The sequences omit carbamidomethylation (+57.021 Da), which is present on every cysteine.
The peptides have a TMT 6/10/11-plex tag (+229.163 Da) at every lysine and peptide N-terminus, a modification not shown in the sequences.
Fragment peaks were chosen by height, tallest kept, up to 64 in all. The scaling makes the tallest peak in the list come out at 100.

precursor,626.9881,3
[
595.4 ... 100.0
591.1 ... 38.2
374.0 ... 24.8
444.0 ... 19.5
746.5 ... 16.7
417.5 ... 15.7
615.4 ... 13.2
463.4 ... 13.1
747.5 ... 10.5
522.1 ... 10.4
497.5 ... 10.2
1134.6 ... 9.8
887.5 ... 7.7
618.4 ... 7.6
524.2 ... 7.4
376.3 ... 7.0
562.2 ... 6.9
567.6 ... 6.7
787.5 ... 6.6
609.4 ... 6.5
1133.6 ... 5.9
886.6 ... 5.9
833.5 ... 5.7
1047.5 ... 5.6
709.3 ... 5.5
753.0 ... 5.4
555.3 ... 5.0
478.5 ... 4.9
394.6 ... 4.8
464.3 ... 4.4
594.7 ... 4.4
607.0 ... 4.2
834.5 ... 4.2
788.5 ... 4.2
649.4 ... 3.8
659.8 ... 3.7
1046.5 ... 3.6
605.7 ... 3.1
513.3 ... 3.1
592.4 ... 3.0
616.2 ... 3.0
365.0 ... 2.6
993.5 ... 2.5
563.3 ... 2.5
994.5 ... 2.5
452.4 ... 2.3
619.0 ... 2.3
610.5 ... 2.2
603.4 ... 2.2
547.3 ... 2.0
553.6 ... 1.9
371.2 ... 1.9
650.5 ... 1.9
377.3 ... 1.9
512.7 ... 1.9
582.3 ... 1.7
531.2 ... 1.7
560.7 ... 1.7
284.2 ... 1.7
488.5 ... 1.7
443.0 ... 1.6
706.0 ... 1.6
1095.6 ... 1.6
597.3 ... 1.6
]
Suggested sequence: NM(ox)APGAVCSPGESK
Estimated probability: 0.99
Molecular formula: C72[13C]8H133N19[15N]2O26S2
Calculated mass: 1877.9381 Da
Species: Homo sapiens
Measured neutral mass: 1877.942 Da
Order taken from the database: N1-A6
Explained peaks: 376.3 -> y1 | 463.4 -> y2 | 592.4 -> y3 | 649.4 -> y4 | 746.5 -> y5 | 374.0 -> y5^2 | 833.5 -> y6 | 417.5 -> y6^2 | 993.5 -> y7 | 497.5 -> y7^2 | 787.5 -> b6 | 886.6 -> b7 | 444.0 -> b7^2 | 1046.5 -> b8 | 1133.6 -> b9 | 377.3 -> y1 iso1 | 464.3 -> y2 iso1 | 650.5 -> y4 iso1 | 747.5 -> y5 iso1 | 788.5 -> b6 iso1

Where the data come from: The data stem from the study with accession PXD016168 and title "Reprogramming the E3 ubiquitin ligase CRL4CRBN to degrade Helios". Sample origin: Homo sapiens. The sample: run type: fraction series; strain: Jurkat; material: cells; health: T-cell acute lymphoblastic leukemia cell line; time: 4 hours; tmt channels: vehicle (DMSO) x3, ALV1 1 µM, ALV2 1 µM; fraction: 8. Digestion enzyme: trypsin. Mass spectrometer: Orbitrap Fusion Lumos. Fragmentation method: CID. Fragment tolerance: 0.5 m/z.